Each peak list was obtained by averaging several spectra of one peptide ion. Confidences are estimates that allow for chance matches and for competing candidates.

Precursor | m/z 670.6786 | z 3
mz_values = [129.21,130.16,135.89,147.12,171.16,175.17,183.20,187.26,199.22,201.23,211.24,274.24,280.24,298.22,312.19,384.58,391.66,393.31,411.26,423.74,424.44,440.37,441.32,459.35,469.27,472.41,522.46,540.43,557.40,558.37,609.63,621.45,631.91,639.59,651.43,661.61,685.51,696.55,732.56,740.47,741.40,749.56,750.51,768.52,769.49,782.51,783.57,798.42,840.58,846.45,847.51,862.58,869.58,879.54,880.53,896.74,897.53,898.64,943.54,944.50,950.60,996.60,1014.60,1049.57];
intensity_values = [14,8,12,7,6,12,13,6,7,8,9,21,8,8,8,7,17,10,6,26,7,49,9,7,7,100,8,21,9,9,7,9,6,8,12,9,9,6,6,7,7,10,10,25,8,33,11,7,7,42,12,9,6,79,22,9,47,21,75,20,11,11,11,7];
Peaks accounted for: 175.17: y1, 274.24: y2, 621.45: y5, 749.56: y6, 846.45: y7, 423.74: y7++, 943.54: y8, 472.41: y8++, 1014.60: y9, 557.40: y10++, 211.24: b2, 298.22: b3, 411.26: b4, 540.43: b5, 768.52: b7, 897.53: b8, 996.60: b9, 280.24: b3-H2O, 393.31: b4-H2O, 651.43: b6-H2O, 750.51: b7-H2O, 879.54: b8-H2O, 1049.57: b10-H2O, 183.20: a2, 740.47: a7, 769.49: b7 iso1, 847.51: y7 iso1, 880.53: b8-H2O iso1, 898.64: b8 iso1, 944.50: y8 iso1
Plausible peptides: {"PLSIEEVEVAPPQAM(ox)EVR": 0.99}
Modifications: oxidation on M15 | Calculated mass: 2009.0139 Da | Intensity explained: 66%

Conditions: The analysed material came from Zea mays. Fragmentation by HCD. Low-resolution MS/MS; allow 0.5 m/z on fragment masses.